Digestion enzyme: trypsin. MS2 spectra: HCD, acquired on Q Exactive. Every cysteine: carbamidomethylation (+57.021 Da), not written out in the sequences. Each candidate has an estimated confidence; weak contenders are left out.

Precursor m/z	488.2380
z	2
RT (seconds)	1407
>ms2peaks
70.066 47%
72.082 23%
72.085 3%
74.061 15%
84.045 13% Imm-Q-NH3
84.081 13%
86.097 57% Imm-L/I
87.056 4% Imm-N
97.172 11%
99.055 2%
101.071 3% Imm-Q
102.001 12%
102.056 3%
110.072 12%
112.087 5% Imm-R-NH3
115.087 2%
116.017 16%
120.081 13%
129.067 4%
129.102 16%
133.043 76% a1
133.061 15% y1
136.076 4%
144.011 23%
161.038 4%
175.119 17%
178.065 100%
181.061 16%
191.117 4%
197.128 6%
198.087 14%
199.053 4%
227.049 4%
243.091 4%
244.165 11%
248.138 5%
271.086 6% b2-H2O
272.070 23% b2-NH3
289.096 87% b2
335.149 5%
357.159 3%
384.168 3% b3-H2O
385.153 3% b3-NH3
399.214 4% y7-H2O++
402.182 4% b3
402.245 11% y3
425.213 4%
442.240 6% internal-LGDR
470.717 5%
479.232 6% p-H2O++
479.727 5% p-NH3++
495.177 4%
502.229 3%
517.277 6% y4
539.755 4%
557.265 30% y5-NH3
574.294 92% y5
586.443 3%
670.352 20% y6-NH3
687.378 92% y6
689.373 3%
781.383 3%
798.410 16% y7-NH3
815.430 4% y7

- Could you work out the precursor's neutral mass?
  974.461 Da = 2 × (m/z − 1.00728).

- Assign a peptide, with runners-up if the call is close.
  CQLGDRLN, almost certain, 99%

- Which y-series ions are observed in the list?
  y1, y3, y4, y5, y6 and y7.

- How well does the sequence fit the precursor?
  Referenced to the computed m/z of 488.2375, the error is +1.1 ppm.

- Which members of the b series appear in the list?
  b2 and b3.

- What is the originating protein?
  Keratin, type I cuticular Ha1 (KRT31, Q15323), residues 203 to 210 (other genes whose proteins hold it: 5).